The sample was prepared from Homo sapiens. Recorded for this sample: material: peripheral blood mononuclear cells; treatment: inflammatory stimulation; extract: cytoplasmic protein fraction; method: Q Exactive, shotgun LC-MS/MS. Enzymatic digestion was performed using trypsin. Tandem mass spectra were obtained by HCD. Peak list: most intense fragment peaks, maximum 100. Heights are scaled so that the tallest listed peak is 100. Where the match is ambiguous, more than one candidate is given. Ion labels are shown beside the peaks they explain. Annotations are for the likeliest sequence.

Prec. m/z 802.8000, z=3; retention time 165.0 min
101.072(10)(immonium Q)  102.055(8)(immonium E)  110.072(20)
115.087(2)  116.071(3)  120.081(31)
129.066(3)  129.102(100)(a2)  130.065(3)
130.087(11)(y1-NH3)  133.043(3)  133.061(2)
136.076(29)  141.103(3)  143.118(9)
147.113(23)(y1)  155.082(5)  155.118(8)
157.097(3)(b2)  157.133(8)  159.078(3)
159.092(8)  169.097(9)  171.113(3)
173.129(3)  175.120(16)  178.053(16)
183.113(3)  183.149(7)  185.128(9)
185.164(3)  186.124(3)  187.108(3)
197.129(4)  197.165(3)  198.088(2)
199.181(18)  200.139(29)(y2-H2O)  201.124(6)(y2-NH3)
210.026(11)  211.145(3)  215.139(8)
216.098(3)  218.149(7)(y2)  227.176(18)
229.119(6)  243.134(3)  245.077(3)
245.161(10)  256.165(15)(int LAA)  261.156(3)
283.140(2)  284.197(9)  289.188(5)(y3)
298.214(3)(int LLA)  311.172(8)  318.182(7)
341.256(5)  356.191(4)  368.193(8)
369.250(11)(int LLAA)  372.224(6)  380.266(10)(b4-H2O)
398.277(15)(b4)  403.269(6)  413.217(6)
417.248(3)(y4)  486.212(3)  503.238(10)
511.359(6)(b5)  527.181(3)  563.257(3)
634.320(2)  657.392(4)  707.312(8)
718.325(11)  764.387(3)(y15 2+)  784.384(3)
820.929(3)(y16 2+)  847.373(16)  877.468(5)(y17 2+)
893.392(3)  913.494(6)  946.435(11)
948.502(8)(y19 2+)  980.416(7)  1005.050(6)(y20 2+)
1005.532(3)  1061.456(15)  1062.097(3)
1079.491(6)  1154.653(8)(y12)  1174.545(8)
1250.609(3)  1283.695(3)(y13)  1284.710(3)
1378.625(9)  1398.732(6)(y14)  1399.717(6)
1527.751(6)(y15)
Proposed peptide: GVKLLAALLEDEGGSGRPLLQAAK
Probability: 99%
Alternative assignments: none
Modifications: none
Monoisotopic mass: 2405.3642 Da
Share of listed intensity explained: 38%
From protein: Talin-1 (TLN1, Q9Y490)
Location: 590-613
Observed mass: 2405.378 Da
Order not fixed by the main ion series: G1-V2, K3-L4, G13-L20